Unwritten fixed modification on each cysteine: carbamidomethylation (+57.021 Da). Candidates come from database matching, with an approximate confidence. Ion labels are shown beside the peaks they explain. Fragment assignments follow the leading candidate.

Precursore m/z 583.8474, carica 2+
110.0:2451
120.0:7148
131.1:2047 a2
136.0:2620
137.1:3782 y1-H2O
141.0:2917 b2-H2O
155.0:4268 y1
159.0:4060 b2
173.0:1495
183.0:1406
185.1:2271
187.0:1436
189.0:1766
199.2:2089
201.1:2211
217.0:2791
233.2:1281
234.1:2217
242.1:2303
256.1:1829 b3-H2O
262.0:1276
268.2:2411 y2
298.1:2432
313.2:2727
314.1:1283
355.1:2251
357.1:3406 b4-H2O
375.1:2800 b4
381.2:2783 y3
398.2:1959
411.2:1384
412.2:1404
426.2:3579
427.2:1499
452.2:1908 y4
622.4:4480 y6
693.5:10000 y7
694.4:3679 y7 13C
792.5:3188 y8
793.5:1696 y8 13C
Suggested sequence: GTDTVAGLALIK[+8.0142]
P(correct): 0.99
Elemental formula: C45[13C]6H91N11[15N]2O17; Calculated mass: 1165.6798 Da; Cleavages seen: 8 of 11; Protein: Nicotinamide phosphoribosyltransferase (NAMPT, P43490); Location: 217-228; Organism: Homo sapiens

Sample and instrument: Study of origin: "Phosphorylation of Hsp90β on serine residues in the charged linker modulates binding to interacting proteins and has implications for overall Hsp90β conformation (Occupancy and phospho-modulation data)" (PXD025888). Sample species: Homo sapiens. Acquisition instrument: Orbitrap Fusion. Low-resolution MS/MS; allow 0.5 m/z on fragment masses.